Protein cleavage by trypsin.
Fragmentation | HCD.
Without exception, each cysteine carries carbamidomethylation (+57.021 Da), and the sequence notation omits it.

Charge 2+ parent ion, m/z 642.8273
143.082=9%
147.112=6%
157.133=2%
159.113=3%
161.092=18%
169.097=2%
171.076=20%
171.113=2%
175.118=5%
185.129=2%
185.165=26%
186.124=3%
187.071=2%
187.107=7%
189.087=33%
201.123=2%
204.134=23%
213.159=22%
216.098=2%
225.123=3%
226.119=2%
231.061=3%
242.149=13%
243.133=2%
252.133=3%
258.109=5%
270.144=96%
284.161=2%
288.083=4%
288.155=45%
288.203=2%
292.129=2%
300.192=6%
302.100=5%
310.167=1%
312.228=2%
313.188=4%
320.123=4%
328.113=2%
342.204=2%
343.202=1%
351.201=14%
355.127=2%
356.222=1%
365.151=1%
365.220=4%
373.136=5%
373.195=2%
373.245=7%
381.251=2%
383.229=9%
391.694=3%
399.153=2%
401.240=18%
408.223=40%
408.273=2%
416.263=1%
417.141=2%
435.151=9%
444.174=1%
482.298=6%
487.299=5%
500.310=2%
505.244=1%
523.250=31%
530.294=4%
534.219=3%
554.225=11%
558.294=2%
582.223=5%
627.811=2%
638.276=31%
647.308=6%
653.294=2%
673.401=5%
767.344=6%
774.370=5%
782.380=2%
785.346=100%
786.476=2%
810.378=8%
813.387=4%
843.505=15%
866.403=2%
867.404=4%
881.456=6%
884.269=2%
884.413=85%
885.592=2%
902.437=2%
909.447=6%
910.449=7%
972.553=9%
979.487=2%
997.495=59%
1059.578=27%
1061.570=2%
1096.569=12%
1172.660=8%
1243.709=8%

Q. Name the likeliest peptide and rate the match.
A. TSVLVFDDGFGK
Certainty: high

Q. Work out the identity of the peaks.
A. 785.346 y7; 270.144 b3-H2O; 884.413 y8; 997.495 y9; 288.155 b3; 408.223 y4; 189.087 b2; 523.250 y5; 638.276 y6; 185.165 int(VL-CO); 204.134 y2; 213.159 int(VL); 171.076 b2-H2O; 161.092 a2; 401.240 b4; 351.201 y3; 1096.569 y10; 435.151 int(FDDG); 383.229 b4-H2O; 373.245 a4; 187.107 y2-NH3; 147.112 y1; 482.298 b5-H2O; 300.192 int(SVL); 288.083 int(DDG); 320.123 int(DGF); 186.124 y2-H2O; 231.061 int(DD); 866.403 y8-H2O; 312.228 int(VLV); 979.487 y9-H2O; 500.310 b5; 505.244 y5-H2O
Probably co-isolated: VDREFYVLQSEFYTK, 3+, precursor 641.99. Ions: 558.294 y4; 774.370 y6; 810.378 b6; 909.447 b7